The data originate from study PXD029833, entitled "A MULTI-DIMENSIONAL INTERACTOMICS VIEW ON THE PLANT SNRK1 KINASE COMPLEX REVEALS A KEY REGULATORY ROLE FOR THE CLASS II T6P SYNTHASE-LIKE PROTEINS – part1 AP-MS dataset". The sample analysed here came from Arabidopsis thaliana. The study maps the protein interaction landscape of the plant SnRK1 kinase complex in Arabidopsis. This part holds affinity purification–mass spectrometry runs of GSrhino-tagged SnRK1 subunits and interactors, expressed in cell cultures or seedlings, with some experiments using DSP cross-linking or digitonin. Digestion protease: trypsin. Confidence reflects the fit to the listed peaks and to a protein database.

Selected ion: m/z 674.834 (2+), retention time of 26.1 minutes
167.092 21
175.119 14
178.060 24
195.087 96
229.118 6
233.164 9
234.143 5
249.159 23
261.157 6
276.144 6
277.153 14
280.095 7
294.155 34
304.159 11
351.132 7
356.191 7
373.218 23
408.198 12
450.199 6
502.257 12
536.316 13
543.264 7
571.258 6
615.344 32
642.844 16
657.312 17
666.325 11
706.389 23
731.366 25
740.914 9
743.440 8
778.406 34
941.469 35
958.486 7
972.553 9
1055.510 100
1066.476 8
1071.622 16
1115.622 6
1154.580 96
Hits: {"GHVNYYIEPTR": "99%"}
PTMs: none | Elemental formula: C61H89N17O18 | Matched intensity: 71%
Assignments:
167.092 21 a2
175.119 14 y1
178.060 24 unknown
195.087 96 b2
229.118 6 unknown
233.164 9 unknown
234.143 5 unknown
249.159 23 internal YI-CO
261.157 6 unknown
276.144 6 b3-H2O
277.153 14 internal YI
280.095 7 unknown
294.155 34 b3
304.159 11 unknown
351.132 7 unknown
356.191 7 y3-NH3
373.218 23 y3
408.198 12 b4
450.199 6 unknown
502.257 12 y4
536.316 13 unknown
543.264 7 a5
571.258 6 b5
615.344 32 y5
642.844 16 unknown
657.312 17 unknown
666.325 11 p-NH3++
706.389 23 unknown
731.366 25 unknown
740.914 9 unknown
743.440 8 unknown
778.406 34 y6
941.469 35 y7
958.486 7 unknown
972.553 9 unknown
1055.510 100 y8
1066.476 8 unknown
1071.622 16 unknown
1115.622 6 unknown
1154.580 96 y9